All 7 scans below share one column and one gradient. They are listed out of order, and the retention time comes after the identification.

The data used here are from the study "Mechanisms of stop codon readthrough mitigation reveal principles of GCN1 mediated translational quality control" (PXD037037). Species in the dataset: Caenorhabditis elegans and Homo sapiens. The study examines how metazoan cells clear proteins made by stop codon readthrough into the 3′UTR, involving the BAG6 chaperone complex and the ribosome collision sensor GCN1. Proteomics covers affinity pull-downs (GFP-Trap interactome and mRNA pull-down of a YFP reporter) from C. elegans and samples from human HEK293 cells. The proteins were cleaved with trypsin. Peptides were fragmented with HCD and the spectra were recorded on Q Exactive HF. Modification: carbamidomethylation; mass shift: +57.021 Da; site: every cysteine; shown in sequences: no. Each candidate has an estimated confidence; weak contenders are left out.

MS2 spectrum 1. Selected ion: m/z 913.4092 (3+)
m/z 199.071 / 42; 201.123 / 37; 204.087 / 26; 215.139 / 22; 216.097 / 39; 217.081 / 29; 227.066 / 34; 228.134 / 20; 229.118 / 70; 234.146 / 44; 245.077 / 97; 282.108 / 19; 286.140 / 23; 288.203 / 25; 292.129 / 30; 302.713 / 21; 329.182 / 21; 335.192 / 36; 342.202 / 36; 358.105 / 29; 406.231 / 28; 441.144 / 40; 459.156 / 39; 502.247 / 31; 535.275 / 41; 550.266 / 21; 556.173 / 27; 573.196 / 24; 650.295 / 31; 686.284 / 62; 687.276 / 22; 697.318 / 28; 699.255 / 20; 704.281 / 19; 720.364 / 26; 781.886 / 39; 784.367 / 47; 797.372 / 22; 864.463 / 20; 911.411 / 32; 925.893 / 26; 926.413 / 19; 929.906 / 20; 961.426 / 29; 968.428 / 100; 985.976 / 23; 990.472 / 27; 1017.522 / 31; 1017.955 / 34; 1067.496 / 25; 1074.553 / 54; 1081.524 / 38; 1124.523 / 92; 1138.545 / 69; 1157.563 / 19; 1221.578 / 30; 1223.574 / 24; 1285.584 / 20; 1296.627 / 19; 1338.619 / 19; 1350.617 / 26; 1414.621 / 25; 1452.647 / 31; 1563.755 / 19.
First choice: EDMTNLLANM[Oxidation]HNDVGVGNFDEATSK
Chance of being right: 99%
Also possible: n/a
Annotated peaks:
m/z 199.071 / 42 [none]; 201.123 / 37 [none]; 204.087 / 26 [none]; 215.139 / 22 [none]; 216.097 / 39 [int TN]; 217.081 / 29 [a2]; 227.066 / 34 [b2-H2O]; 228.134 / 20 [int NL]; 229.118 / 70 [none]; 234.146 / 44 [y2]; 245.077 / 97 [b2]; 282.108 / 19 [none]; 286.140 / 23 [none]; 288.203 / 25 [none]; 292.129 / 30 [none]; 302.713 / 21 [none]; 329.182 / 21 [int TNL]; 335.192 / 36 [y3]; 342.202 / 36 [none]; 358.105 / 29 [b3-H2O]; 406.231 / 28 [y4]; 441.144 / 40 [none]; 459.156 / 39 [b4-H2O]; 502.247 / 31 [none]; 535.275 / 41 [y5]; 550.266 / 21 [none]; 556.173 / 27 [none]; 573.196 / 24 [b5-H2O]; 650.295 / 31 [y6]; 686.284 / 62 [b6-H2O]; 687.276 / 22 [b6-NH3]; 697.318 / 28 [none]; 699.255 / 20 [none]; 704.281 / 19 [b6]; 720.364 / 26 [none]; 781.886 / 39 [none]; 784.367 / 47 [none]; 797.372 / 22 [y7]; 864.463 / 20 [none]; 911.411 / 32 [y8]; 925.893 / 26 [y17^2]; 926.413 / 19 [none]; 929.906 / 20 [none]; 961.426 / 29 [y18^2]; 968.428 / 100 [y9]; 985.976 / 23 [none]; 990.472 / 27 [none]; 1017.522 / 31 [none]; 1017.955 / 34 [y19^2]; 1067.496 / 25 [y10]; 1074.553 / 54 [none]; 1081.524 / 38 [none]; 1124.523 / 92 [y11]; 1138.545 / 69 [none]; 1157.563 / 19 [none]; 1221.578 / 30 [none]; 1223.574 / 24 [y12]; 1285.584 / 20 [none]; 1296.627 / 19 [none]; 1338.619 / 19 [y13]; 1350.617 / 26 [none]; 1414.621 / 25 [none]; 1452.647 / 31 [y14]; 1563.755 / 19 [none].
Eluted at 121.8 min

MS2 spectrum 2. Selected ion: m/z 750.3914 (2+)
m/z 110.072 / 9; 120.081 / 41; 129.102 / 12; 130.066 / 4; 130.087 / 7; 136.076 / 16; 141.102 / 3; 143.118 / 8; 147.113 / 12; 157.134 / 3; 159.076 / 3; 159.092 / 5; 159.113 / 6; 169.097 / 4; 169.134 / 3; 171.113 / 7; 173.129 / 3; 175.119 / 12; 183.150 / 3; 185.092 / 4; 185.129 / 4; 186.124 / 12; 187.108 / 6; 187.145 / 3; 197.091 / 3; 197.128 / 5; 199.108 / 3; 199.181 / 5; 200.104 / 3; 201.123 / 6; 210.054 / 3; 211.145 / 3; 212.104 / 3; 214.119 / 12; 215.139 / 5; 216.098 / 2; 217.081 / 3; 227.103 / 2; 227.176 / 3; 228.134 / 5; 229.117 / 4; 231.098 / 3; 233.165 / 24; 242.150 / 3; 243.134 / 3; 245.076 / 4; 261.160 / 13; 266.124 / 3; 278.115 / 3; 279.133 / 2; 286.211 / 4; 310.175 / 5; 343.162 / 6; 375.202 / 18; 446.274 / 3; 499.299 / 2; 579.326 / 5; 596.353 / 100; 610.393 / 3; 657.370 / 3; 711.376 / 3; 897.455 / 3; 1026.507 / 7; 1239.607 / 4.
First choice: FINVEWDPPVQR
Chance of being right: 99%
Also possible: n/a
Annotated peaks:
m/z 110.072 / 9 [none]; 120.081 / 41 [imm F]; 129.102 / 12 [none]; 130.066 / 4 [none]; 130.087 / 7 [none]; 136.076 / 16 [none]; 141.102 / 3 [none]; 143.118 / 8 [none]; 147.113 / 12 [none]; 157.134 / 3 [none]; 159.076 / 3 [none]; 159.092 / 5 [imm W]; 159.113 / 6 [none]; 169.097 / 4 [none]; 169.134 / 3 [int PV-CO]; 171.113 / 7 [none]; 173.129 / 3 [none]; 175.119 / 12 [y1]; 183.150 / 3 [none]; 185.092 / 4 [none]; 185.129 / 4 [none]; 186.124 / 12 [int NV-CO]; 187.108 / 6 [none]; 187.145 / 3 [none]; 197.091 / 3 [none]; 197.128 / 5 [int PV]; 199.108 / 3 [none]; 199.181 / 5 [none]; 200.104 / 3 [none]; 201.123 / 6 [int VE-CO]; 210.054 / 3 [none]; 211.145 / 3 [none]; 212.104 / 3 [none]; 214.119 / 12 [int NV]; 215.139 / 5 [none]; 216.098 / 2 [none]; 217.081 / 3 [none]; 227.103 / 2 [none]; 227.176 / 3 [none]; 228.134 / 5 [int IN]; 229.117 / 4 [int VE]; 231.098 / 3 [none]; 233.165 / 24 [a2]; 242.150 / 3 [none]; 243.134 / 3 [none]; 245.076 / 4 [none]; 261.160 / 13 [b2]; 266.124 / 3 [none]; 278.115 / 3 [none]; 279.133 / 2 [none]; 286.211 / 4 [none]; 310.175 / 5 [none]; 343.162 / 6 [int NVE]; 375.202 / 18 [b3]; 446.274 / 3 [none]; 499.299 / 2 [y4]; 579.326 / 5 [y5-NH3]; 596.353 / 100 [y5]; 610.393 / 3 [none]; 657.370 / 3 [none]; 711.376 / 3 [y6]; 897.455 / 3 [y7]; 1026.507 / 7 [y8]; 1239.607 / 4 [y10].
Eluted at 127.0 min

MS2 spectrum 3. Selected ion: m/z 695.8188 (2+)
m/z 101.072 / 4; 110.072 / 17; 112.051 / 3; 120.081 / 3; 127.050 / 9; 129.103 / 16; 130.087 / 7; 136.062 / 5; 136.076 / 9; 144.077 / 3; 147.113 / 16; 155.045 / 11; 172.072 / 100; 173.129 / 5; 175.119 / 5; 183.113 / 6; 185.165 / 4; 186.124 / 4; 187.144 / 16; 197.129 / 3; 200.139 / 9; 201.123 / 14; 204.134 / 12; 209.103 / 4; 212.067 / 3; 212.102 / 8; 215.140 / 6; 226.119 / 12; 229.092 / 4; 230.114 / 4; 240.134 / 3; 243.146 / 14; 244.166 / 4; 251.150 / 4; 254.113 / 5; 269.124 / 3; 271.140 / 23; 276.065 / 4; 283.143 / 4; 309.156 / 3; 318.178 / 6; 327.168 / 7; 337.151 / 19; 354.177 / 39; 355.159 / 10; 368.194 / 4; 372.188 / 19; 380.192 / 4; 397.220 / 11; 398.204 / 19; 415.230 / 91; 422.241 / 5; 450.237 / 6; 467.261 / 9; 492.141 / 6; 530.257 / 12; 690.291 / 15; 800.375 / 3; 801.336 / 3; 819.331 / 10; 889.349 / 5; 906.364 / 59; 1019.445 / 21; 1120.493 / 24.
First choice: GNVTISECDPNGK
Chance of being right: 99%
Also possible: n/a
Annotated peaks:
m/z 101.072 / 4 [none]; 110.072 / 17 [none]; 112.051 / 3 [none]; 120.081 / 3 [none]; 127.050 / 9 [none]; 129.103 / 16 [y1-H2O]; 130.087 / 7 [y1-NH3]; 136.062 / 5 [none]; 136.076 / 9 [none]; 144.077 / 3 [a2]; 147.113 / 16 [y1]; 155.045 / 11 [b2-NH3]; 172.072 / 100 [b2]; 173.129 / 5 [int VT-CO]; 175.119 / 5 [none]; 183.113 / 6 [int VT-H2O]; 185.165 / 4 [none]; 186.124 / 4 [y2-H2O]; 187.144 / 16 [int TI-CO]; 197.129 / 3 [int TI-H2O]; 200.139 / 9 [none]; 201.123 / 14 [int VT]; 204.134 / 12 [y2]; 209.103 / 4 [none]; 212.067 / 3 [none]; 212.102 / 8 [int PN]; 215.140 / 6 [int TI]; 226.119 / 12 [none]; 229.092 / 4 [none]; 230.114 / 4 [none]; 240.134 / 3 [none]; 243.146 / 14 [a3]; 244.166 / 4 [none]; 251.150 / 4 [none]; 254.113 / 5 [b3-NH3]; 269.124 / 3 [int PNG]; 271.140 / 23 [b3]; 276.065 / 4 [int CD]; 283.143 / 4 [none]; 309.156 / 3 [none]; 318.178 / 6 [y3]; 327.168 / 7 [none]; 337.151 / 19 [none]; 354.177 / 39 [b4-H2O]; 355.159 / 10 [b4-NH3]; 368.194 / 4 [none]; 372.188 / 19 [b4]; 380.192 / 4 [none]; 397.220 / 11 [y4-H2O]; 398.204 / 19 [y4-NH3]; 415.230 / 91 [y4]; 422.241 / 5 [none]; 450.237 / 6 [none]; 467.261 / 9 [b5-H2O]; 492.141 / 6 [int SECD]; 530.257 / 12 [y5]; 690.291 / 15 [y6]; 800.375 / 3 [none]; 801.336 / 3 [none]; 819.331 / 10 [y7]; 889.349 / 5 [none]; 906.364 / 59 [y8]; 1019.445 / 21 [y9]; 1120.493 / 24 [y10].
Eluted at 40.3 min

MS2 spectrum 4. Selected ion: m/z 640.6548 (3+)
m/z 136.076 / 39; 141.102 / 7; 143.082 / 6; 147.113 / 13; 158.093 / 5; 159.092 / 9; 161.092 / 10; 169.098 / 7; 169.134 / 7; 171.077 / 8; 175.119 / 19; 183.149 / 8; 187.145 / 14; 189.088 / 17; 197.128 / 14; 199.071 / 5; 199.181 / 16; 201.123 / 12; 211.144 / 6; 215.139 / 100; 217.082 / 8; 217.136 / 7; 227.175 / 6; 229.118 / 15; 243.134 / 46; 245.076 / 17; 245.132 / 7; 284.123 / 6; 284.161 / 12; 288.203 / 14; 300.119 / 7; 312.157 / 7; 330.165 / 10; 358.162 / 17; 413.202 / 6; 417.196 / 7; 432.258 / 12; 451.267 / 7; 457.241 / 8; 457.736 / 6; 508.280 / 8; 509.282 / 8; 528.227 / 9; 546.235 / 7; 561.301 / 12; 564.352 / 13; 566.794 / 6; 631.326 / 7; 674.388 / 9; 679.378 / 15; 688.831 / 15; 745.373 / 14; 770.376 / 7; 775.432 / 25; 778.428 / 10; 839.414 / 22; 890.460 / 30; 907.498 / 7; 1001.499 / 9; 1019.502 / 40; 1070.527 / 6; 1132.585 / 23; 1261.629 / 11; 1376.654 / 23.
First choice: LESTLDELEDTLEREK
Chance of being right: 99%
Also possible: n/a
Annotated peaks:
m/z 136.076 / 39 [none]; 141.102 / 7 [none]; 143.082 / 6 [none]; 147.113 / 13 [y1]; 158.093 / 5 [none]; 159.092 / 9 [none]; 161.092 / 10 [int ST-CO]; 169.098 / 7 [none]; 169.134 / 7 [none]; 171.077 / 8 [int ST-H2O]; 175.119 / 19 [none]; 183.149 / 8 [none]; 187.145 / 14 [none]; 189.088 / 17 [int ST]; 197.128 / 14 [none]; 199.071 / 5 [int ES-H2O]; 199.181 / 16 [none]; 201.123 / 12 [int LD-CO]; 211.144 / 6 [none]; 215.139 / 100 [a2]; 217.082 / 8 [int ES]; 217.136 / 7 [none]; 227.175 / 6 [none]; 229.118 / 15 [int LD]; 243.134 / 46 [b2]; 245.076 / 17 [int DE]; 245.132 / 7 [none]; 284.123 / 6 [none]; 284.161 / 12 [none]; 288.203 / 14 [none]; 300.119 / 7 [none]; 312.157 / 7 [b3-H2O]; 330.165 / 10 [b3]; 358.162 / 17 [int LDE]; 413.202 / 6 [b4-H2O]; 417.196 / 7 [int STLD]; 432.258 / 12 [y3]; 451.267 / 7 [none]; 457.241 / 8 [none]; 457.736 / 6 [none]; 508.280 / 8 [none]; 509.282 / 8 [none]; 528.227 / 9 [none]; 546.235 / 7 [none]; 561.301 / 12 [y4]; 564.352 / 13 [none]; 566.794 / 6 [y9^2]; 631.326 / 7 [none]; 674.388 / 9 [y5]; 679.378 / 15 [none]; 688.831 / 15 [y11^2]; 745.373 / 14 [y12^2]; 770.376 / 7 [none]; 775.432 / 25 [y6]; 778.428 / 10 [none]; 839.414 / 22 [y14^2]; 890.460 / 30 [y7]; 907.498 / 7 [none]; 1001.499 / 9 [y8-H2O]; 1019.502 / 40 [y8]; 1070.527 / 6 [none]; 1132.585 / 23 [y9]; 1261.629 / 11 [y10]; 1376.654 / 23 [y11].
Eluted at 137.3 min

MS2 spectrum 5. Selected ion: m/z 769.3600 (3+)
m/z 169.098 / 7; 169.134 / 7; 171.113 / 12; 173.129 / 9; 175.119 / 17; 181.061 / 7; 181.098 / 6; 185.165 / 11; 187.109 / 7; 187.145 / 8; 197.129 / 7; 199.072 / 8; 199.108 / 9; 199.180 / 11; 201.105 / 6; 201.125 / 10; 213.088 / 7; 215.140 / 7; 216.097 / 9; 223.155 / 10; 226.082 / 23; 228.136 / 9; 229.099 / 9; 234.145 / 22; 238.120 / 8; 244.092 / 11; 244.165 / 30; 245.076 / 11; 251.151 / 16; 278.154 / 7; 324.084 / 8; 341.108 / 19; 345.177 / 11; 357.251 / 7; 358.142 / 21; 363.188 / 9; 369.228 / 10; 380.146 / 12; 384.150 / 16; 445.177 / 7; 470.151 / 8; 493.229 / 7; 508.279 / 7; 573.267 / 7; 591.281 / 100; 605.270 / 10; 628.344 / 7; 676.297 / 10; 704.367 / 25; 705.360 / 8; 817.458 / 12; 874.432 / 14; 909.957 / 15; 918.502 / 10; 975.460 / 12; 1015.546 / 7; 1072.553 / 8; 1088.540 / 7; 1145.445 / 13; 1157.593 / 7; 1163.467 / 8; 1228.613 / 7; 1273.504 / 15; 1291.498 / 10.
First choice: ENDEAADRFDAGPTLLPMESK
Chance of being right: 99%
Also possible: n/a
Annotated peaks:
m/z 169.098 / 7 [none]; 169.134 / 7 [none]; 171.113 / 12 [int PT-CO]; 173.129 / 9 [none]; 175.119 / 17 [none]; 181.061 / 7 [none]; 181.098 / 6 [int PT-H2O]; 185.165 / 11 [none]; 187.109 / 7 [none]; 187.145 / 8 [int TL-CO]; 197.129 / 7 [int TL-H2O]; 199.072 / 8 [none]; 199.108 / 9 [int PT]; 199.180 / 11 [none]; 201.105 / 6 [int PM-CO]; 201.125 / 10 [none]; 213.088 / 7 [none]; 215.140 / 7 [int TL]; 216.097 / 9 [a2]; 223.155 / 10 [none]; 226.082 / 23 [b2-H2O]; 228.136 / 9 [none]; 229.099 / 9 [int PM]; 234.145 / 22 [y2]; 238.120 / 8 [none]; 244.092 / 11 [b2]; 244.165 / 30 [none]; 245.076 / 11 [int DE]; 251.151 / 16 [none]; 278.154 / 7 [none]; 324.084 / 8 [none]; 341.108 / 19 [b3-H2O]; 345.177 / 11 [y3-H2O]; 357.251 / 7 [none]; 358.142 / 21 [int PME]; 363.188 / 9 [y3]; 369.228 / 10 [none]; 380.146 / 12 [none]; 384.150 / 16 [none]; 445.177 / 7 [int PMES]; 470.151 / 8 [b4-H2O]; 493.229 / 7 [none]; 508.279 / 7 [y9^2]; 573.267 / 7 [y5-H2O]; 591.281 / 100 [y5]; 605.270 / 10 [none]; 628.344 / 7 [none]; 676.297 / 10 [none]; 704.367 / 25 [y6]; 705.360 / 8 [none]; 817.458 / 12 [y7]; 874.432 / 14 [y16^2]; 909.957 / 15 [y17^2]; 918.502 / 10 [y8]; 975.460 / 12 [none]; 1015.546 / 7 [y9]; 1072.553 / 8 [y10]; 1088.540 / 7 [none]; 1145.445 / 13 [b10-H2O]; 1157.593 / 7 [none]; 1163.467 / 8 [b10]; 1228.613 / 7 [none]; 1273.504 / 15 [b12-H2O]; 1291.498 / 10 [b12].
Eluted at 117.2 min

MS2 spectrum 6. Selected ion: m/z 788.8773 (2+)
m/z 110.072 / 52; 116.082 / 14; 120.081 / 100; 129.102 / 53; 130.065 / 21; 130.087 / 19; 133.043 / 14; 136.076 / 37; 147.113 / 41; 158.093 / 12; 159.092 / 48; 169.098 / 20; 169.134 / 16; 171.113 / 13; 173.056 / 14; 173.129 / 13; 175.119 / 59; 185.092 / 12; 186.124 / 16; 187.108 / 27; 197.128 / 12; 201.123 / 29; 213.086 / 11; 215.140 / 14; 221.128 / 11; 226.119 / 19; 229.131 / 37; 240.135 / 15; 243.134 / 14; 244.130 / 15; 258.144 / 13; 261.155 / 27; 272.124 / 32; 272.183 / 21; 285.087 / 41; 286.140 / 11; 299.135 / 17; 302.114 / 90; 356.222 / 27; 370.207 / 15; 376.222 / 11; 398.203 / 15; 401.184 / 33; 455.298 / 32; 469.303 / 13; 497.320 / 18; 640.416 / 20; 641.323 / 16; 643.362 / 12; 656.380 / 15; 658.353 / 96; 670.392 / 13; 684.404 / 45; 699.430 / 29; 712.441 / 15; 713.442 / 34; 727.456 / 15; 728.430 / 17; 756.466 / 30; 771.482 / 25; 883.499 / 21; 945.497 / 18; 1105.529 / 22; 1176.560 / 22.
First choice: WDVACSSLPSNVNK
Chance of being right: 99%
Also possible: n/a
Annotated peaks:
m/z 110.072 / 52 [none]; 116.082 / 14 [none]; 120.081 / 100 [none]; 129.102 / 53 [y1-H2O]; 130.065 / 21 [none]; 130.087 / 19 [y1-NH3]; 133.043 / 14 [imm C(cam)]; 136.076 / 37 [none]; 147.113 / 41 [y1]; 158.093 / 12 [none]; 159.092 / 48 [imm W]; 169.098 / 20 [none]; 169.134 / 16 [none]; 171.113 / 13 [none]; 173.056 / 14 [none]; 173.129 / 13 [none]; 175.119 / 59 [none]; 185.092 / 12 [none]; 186.124 / 16 [none]; 187.108 / 27 [none]; 197.128 / 12 [none]; 201.123 / 29 [none]; 213.086 / 11 [none]; 215.140 / 14 [none]; 221.128 / 11 [none]; 226.119 / 19 [none]; 229.131 / 37 [none]; 240.135 / 15 [none]; 243.134 / 14 [none]; 244.130 / 15 [y2-NH3]; 258.144 / 13 [none]; 261.155 / 27 [y2]; 272.124 / 32 [none]; 272.183 / 21 [none]; 285.087 / 41 [none]; 286.140 / 11 [int DVA]; 299.135 / 17 [int PSN]; 302.114 / 90 [b2]; 356.222 / 27 [none]; 370.207 / 15 [none]; 376.222 / 11 [none]; 398.203 / 15 [int PSNV]; 401.184 / 33 [b3]; 455.298 / 32 [none]; 469.303 / 13 [none]; 497.320 / 18 [none]; 640.416 / 20 [none]; 641.323 / 16 [y6-NH3]; 643.362 / 12 [none]; 656.380 / 15 [none]; 658.353 / 96 [y6]; 670.392 / 13 [none]; 684.404 / 45 [none]; 699.430 / 29 [none]; 712.441 / 15 [none]; 713.442 / 34 [none]; 727.456 / 15 [none]; 728.430 / 17 [none]; 756.466 / 30 [none]; 771.482 / 25 [none]; 883.499 / 21 [none]; 945.497 / 18 [y9]; 1105.529 / 22 [y10]; 1176.560 / 22 [y11].
Eluted at 92.0 min

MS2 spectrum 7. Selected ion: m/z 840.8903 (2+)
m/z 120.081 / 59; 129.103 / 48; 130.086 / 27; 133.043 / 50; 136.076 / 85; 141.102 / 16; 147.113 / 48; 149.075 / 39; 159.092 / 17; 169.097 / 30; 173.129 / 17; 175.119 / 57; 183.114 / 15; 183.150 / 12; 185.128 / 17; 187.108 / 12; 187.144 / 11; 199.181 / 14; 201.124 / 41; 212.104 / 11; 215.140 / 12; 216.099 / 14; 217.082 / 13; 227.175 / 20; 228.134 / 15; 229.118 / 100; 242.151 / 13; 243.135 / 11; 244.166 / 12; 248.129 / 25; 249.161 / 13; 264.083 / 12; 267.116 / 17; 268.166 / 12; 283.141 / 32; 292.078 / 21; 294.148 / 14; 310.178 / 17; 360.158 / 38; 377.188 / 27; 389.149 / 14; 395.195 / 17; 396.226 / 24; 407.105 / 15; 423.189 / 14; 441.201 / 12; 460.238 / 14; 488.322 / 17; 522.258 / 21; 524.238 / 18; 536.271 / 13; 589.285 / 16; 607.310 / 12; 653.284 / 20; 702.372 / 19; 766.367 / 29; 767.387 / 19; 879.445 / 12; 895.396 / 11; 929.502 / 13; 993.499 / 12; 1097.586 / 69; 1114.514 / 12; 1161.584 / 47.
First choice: IDMCPANILEETM[Oxidation]K
Chance of being right: 99%
Also possible: n/a
Annotated peaks:
m/z 120.081 / 59 [none]; 129.103 / 48 [y1-H2O]; 130.086 / 27 [y1-NH3]; 133.043 / 50 [imm C(cam)]; 136.076 / 85 [none]; 141.102 / 16 [none]; 147.113 / 48 [y1]; 149.075 / 39 [none]; 159.092 / 17 [none]; 169.097 / 30 [none]; 173.129 / 17 [none]; 175.119 / 57 [none]; 183.114 / 15 [none]; 183.150 / 12 [none]; 185.128 / 17 [none]; 187.108 / 12 [none]; 187.144 / 11 [none]; 199.181 / 14 [none]; 201.124 / 41 [a2]; 212.104 / 11 [none]; 215.140 / 12 [none]; 216.099 / 14 [none]; 217.082 / 13 [none]; 227.175 / 20 [none]; 228.134 / 15 [none]; 229.118 / 100 [b2]; 242.151 / 13 [none]; 243.135 / 11 [none]; 244.166 / 12 [none]; 248.129 / 25 [none]; 249.161 / 13 [none]; 264.083 / 12 [none]; 267.116 / 17 [none]; 268.166 / 12 [none]; 283.141 / 32 [int PAN]; 292.078 / 21 [none]; 294.148 / 14 [y2]; 310.178 / 17 [none]; 360.158 / 38 [b3]; 377.188 / 27 [y3-H2O]; 389.149 / 14 [none]; 395.195 / 17 [y3]; 396.226 / 24 [int PANI]; 407.105 / 15 [int DMC]; 423.189 / 14 [none]; 441.201 / 12 [none]; 460.238 / 14 [y4-CH4SO]; 488.322 / 17 [none]; 522.258 / 21 [none]; 524.238 / 18 [y4]; 536.271 / 13 [none]; 589.285 / 16 [y5-CH4SO]; 607.310 / 12 [none]; 653.284 / 20 [y5]; 702.372 / 19 [y6-CH4SO]; 766.367 / 29 [y6]; 767.387 / 19 [none]; 879.445 / 12 [y7]; 895.396 / 11 [none]; 929.502 / 13 [none]; 993.499 / 12 [y8]; 1097.586 / 69 [y10-CH4SO]; 1114.514 / 12 [none]; 1161.584 / 47 [y10].
Eluted at 130.0 min